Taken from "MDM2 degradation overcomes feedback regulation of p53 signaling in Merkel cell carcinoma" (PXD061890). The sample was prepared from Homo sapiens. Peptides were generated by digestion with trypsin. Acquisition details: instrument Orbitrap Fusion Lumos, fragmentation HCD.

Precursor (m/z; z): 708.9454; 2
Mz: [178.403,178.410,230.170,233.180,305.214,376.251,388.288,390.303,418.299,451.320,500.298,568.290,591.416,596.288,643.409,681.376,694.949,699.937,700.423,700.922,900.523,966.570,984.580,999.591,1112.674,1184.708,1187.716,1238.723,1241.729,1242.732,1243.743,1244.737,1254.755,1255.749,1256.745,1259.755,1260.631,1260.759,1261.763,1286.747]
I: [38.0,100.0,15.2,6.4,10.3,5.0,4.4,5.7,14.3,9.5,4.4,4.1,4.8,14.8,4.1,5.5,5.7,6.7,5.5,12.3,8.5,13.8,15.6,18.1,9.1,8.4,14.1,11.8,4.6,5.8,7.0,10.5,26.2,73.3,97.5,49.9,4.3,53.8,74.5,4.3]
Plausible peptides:
* (+304.21)-IPAGSVHK(+304.21) (confidence 25%)
Neutral mass: 1415.876 Da
Ions assigned:
whole tag	305.21
a_1	390.30
b_1	418.30
y_1	451.32
y_7(2+)	500.30
b_4	643.41
parent-H2O(2+)	699.94
b_7	966.57
y_7	999.59